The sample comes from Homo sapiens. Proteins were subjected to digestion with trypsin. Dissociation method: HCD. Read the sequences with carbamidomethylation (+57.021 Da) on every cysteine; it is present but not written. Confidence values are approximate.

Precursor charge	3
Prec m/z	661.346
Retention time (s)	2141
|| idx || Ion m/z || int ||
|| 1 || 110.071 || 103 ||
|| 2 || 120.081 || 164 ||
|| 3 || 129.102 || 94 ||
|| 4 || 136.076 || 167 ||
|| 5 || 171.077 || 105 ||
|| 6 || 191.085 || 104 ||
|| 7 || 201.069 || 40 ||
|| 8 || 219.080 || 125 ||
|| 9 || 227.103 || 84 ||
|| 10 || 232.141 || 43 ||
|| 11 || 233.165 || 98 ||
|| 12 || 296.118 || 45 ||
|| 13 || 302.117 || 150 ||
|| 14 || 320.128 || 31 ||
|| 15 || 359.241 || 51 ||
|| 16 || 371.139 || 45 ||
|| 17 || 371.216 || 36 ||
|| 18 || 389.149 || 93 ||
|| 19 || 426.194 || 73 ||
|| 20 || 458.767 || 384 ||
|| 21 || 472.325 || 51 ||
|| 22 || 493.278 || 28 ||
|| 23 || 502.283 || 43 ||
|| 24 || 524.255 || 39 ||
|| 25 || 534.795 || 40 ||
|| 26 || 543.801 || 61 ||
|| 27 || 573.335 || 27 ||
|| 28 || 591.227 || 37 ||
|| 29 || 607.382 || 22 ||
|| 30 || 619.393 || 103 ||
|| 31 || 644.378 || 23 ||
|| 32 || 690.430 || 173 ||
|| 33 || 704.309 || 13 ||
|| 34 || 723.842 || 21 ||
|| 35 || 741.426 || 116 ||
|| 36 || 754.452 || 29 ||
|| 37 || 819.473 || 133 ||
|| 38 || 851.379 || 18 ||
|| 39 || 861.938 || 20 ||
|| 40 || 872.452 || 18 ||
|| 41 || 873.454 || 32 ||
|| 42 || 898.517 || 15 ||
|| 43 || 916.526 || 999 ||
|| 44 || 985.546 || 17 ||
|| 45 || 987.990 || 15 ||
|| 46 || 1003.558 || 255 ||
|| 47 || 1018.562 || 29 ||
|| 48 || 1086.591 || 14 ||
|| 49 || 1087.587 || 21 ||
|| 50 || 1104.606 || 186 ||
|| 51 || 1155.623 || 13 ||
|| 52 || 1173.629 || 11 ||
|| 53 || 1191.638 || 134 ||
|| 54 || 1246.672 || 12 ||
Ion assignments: 110.071 -> imm(H) | 120.081 -> imm(F) | 129.102 -> y1-H2O | 136.076 -> imm(Y) | 233.165 -> a2 | 426.194 -> b7++ | 524.255 -> b9-H2O++ | 607.382 -> y5 | 723.842 -> b12++ | 754.452 -> y6 | 851.379 -> b7 | 1018.562 -> y8 | 1246.672 -> y10
Candidate: FIHNSHDLTYFAYLIK
Reliability: probable
Mods: none
Formula: C96H136N22O24
Theoretical neutral mass: 1981.0098 Da
Matched intensity: 18%
Cleavages seen: 6 of 15
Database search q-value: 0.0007
From protein: TBC1 domain family member 4 (TBC1D4, O60343)
Location: 129-144
Neutral mass: 1981.016 Da
Order not shown by the fragments: F1-H6, T9-Y10, Y13-K16